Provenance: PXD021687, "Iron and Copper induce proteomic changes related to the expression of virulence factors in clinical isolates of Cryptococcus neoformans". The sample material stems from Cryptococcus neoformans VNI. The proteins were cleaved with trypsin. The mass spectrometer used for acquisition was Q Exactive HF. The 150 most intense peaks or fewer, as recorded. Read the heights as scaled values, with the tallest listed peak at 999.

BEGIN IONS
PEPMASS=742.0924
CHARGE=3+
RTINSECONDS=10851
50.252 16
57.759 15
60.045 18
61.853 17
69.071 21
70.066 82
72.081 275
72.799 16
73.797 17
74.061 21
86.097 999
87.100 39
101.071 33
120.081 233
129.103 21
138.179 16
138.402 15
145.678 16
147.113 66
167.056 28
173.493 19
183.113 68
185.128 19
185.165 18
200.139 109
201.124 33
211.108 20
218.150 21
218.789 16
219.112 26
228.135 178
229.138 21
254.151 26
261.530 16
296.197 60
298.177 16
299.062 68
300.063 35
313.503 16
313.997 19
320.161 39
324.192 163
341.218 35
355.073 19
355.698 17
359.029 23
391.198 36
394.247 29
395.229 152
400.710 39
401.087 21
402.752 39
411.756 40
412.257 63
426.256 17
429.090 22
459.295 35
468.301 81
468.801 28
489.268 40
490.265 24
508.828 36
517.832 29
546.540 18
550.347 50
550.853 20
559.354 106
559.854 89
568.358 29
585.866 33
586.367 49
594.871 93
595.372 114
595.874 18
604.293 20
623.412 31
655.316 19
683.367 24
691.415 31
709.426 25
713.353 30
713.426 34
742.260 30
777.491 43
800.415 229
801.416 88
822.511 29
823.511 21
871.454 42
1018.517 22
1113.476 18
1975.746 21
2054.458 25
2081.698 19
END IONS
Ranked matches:
1. QVIAPLSLIVTAFAPVDNVEK: 99%
PTMs: none
Molecular formula: C103H170N24O30
Precursor error: +1.8 ppm
Backbone bonds with an ion: 11 of 20
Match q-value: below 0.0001
Measured neutral mass: 2223.255 Da
Peak annotations: 60.045 is imm. S, 70.066 is imm. P, 72.081 is imm. V, 74.061 is y(1)^2, 86.097 is imm. L/I, 87.100 is imm. L/I isotope, 101.071 is a(1), 120.081 is imm. F, 129.103 is y(1)-18, 147.113 is y(1), 183.113 is int LS-18, 185.128 is int IA, 200.139 is a(2), 201.124 is int LS, 211.108 is b(2)-17, 219.112 is int AF, 228.135 is b(2), 229.138 is b(2) isotope, 298.177 is int PLS, 320.161 is int TAF, 324.192 is b(3)-17, 341.218 is b(3), 391.198 is int TAFA, 394.247 is b(4)-18, 395.229 is b(4)-17, 400.710 is y(7)^2, 412.257 is b(4), 489.268 is y(4), 604.293 is y(5), 623.412 is int PLSLIV, 691.415 is b(7)-18, 709.426 is b(7), 800.415 is y(7), 801.416 is y(7) isotope, 822.511 is b(8), 823.511 is b(8) isotope, 871.454 is y(8), 1018.517 is y(9)